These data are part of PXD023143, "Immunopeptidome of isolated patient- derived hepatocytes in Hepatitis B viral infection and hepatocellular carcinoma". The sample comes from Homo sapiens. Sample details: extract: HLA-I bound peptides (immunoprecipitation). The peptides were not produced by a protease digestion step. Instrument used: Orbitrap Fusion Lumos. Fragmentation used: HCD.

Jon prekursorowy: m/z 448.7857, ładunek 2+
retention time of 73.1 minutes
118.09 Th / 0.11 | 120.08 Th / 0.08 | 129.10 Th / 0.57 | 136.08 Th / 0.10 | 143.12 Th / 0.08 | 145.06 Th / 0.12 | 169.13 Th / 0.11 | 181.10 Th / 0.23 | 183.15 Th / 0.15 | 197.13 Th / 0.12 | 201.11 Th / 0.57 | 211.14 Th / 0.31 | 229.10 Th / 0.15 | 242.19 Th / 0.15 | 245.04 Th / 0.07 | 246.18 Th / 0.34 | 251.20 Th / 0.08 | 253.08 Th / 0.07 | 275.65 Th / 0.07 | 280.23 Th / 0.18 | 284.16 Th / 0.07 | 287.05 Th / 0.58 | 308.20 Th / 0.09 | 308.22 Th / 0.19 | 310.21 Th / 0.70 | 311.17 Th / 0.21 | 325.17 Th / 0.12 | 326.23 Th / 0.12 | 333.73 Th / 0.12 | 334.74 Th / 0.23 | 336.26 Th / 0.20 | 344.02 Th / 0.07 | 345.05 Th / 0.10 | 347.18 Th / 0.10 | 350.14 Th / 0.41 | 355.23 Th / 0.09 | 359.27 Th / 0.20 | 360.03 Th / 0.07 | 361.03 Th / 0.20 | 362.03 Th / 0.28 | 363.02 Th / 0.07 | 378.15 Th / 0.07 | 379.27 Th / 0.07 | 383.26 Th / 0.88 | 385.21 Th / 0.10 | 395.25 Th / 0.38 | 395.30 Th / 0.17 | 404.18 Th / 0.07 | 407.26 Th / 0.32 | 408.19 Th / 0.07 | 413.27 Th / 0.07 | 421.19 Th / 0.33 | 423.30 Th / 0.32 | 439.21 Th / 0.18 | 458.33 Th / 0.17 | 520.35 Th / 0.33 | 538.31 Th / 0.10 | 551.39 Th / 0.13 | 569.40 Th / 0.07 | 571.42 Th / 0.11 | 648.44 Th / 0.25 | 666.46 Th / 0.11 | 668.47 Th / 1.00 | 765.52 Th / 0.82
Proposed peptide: MPPLVIKV
How sure: secure
Modifications: none
Precursor error: +0.4 ppm
Intensity explained: 49%
Bonds covered: 7 of 7
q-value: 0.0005
Taxon: Homo sapiens
Measured neutral mass: 895.557 Da
Fragment matches: [(118.09, "y1"), (201.11, "a2"), (229.10, "b2"), (246.18, "y2"), (308.20, "int PPL"), (310.21, "int PLV"), (334.74, "y6²⁺"), (359.27, "y3"), (383.26, "y7²⁺"), (407.26, "int PPLV"), (423.30, "int PLVI"), (458.33, "y4"), (520.35, "int PPLVI"), (538.31, "b5"), (551.39, "int PLVIK"), (571.42, "y5"), (648.44, "int PPLVIK"), (668.47, "y6"), (765.52, "y7")]